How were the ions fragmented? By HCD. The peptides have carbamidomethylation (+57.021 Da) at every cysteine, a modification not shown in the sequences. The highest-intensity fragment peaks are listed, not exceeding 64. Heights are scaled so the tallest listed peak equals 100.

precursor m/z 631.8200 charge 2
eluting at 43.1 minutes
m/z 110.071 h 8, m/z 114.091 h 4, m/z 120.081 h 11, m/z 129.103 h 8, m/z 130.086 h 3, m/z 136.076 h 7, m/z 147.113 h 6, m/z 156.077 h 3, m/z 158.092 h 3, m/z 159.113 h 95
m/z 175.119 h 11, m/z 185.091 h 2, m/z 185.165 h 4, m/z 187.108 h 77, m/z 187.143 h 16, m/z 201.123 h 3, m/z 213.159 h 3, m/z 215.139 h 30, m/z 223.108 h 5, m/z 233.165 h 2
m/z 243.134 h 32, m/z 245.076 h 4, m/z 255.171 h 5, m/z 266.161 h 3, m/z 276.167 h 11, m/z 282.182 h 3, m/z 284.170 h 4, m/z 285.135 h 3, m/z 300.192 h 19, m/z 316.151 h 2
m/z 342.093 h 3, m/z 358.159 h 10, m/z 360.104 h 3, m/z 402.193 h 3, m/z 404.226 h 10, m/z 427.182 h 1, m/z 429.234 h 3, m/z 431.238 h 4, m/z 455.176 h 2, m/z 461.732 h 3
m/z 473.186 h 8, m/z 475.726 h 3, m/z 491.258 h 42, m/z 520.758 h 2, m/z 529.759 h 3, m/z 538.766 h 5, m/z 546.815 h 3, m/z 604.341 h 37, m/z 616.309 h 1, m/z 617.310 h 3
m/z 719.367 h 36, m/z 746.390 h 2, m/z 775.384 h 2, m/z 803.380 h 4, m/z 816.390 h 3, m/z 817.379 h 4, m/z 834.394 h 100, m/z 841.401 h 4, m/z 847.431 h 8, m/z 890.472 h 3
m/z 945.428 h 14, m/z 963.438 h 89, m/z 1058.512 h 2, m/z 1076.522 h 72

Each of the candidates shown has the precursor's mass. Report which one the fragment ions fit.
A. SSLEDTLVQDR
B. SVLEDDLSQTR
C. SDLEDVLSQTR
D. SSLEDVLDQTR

Select B (SVLEDDLSQTR). Series b and y, matched ions: 1 for A, 13 for B, 6 for C and 3 for D.

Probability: 90%
Fragment annotation: 158.092 (y1-NH3+) | 159.113 (a2+) | 175.119 (y1+) | 185.165 (int VL-CO) | 187.108 (b2+) | 201.123 (int LS) | 213.159 (int VL) | 215.139 (int LE-CO) | 243.134 (int LE) | 245.076 (int ED) | 276.167 (y2+) | 282.182 (b3-H2O+) | 300.192 (b3+) | 316.151 (int DLS) | 342.093 (int EDD-H2O) | 358.159 (int LED) | 360.104 (int EDD) | 404.226 (y3+) | 429.234 (b4+) | 473.186 (int LEDD) | 491.258 (y4+) | 529.759 (y9-H2O++) | 538.766 (y9++) | 604.341 (y5+) | 719.367 (y6+) | 816.390 (y7-H2O+) | 834.394 (y7+) | 841.401 (b8-H2O+) | 945.428 (y8-H2O+) | 963.438 (y8+) | 1058.512 (y9-H2O+) | 1076.522 (y9+)